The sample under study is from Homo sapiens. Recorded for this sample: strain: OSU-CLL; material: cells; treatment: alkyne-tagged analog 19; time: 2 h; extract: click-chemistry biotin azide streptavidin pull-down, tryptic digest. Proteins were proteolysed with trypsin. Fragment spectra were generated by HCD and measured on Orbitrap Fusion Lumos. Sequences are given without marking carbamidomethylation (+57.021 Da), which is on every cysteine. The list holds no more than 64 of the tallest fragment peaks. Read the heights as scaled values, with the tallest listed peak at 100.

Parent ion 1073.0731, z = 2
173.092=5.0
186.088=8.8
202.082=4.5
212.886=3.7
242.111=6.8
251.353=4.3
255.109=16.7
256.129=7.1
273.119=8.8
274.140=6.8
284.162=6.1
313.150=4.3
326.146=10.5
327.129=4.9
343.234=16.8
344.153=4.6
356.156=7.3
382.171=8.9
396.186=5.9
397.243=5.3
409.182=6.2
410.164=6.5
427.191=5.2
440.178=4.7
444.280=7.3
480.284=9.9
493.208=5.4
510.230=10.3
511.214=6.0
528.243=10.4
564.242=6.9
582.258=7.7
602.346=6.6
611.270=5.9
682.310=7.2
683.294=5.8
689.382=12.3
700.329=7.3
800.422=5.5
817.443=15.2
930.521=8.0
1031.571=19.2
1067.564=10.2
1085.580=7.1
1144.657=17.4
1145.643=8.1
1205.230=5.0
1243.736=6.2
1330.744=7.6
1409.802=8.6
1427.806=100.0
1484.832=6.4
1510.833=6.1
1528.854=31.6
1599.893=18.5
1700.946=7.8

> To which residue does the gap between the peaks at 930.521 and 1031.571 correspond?
Here the gap is 101.050, a match for threonine (T) with its residue mass of 101.048.

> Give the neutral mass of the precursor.
From (m/z − 1.00728) × 2 we get 2144.132 Da.

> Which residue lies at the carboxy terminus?
Lysine, written K.

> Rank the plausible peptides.
ANSATTATPSVLTIQSSATPVK [0.99]

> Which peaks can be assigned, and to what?
1427.806 = y14, 1528.854 = y15, 1031.571 = y10, 1599.893 = y16, 1144.657 = y11, 343.234 = y3, 255.109 = b3-H2O, 817.443 = y8, 689.382 = y7, 326.146 = b4-H2O, 528.243 = b6-H2O, 186.088 = b2, 273.119 = b3, 1409.802 = y14-H2O, 930.521 = y9, 1700.946 = y17, 1330.744 = y13, 700.329 = b8-H2O, 444.280 = y4, 256.129 = ATT-H2O internal, 274.140 = ATT internal, 602.346 = y6, 1243.736 = y12, 1510.833 = y15-H2O, 284.162 = PSV internal, 800.422 = y8-NH3, 397.243 = PSVL internal, 427.191 = b5-H2O, 173.092 = AT internal, 327.129 = b4-NH3, 344.153 = b4, 202.082 = NS internal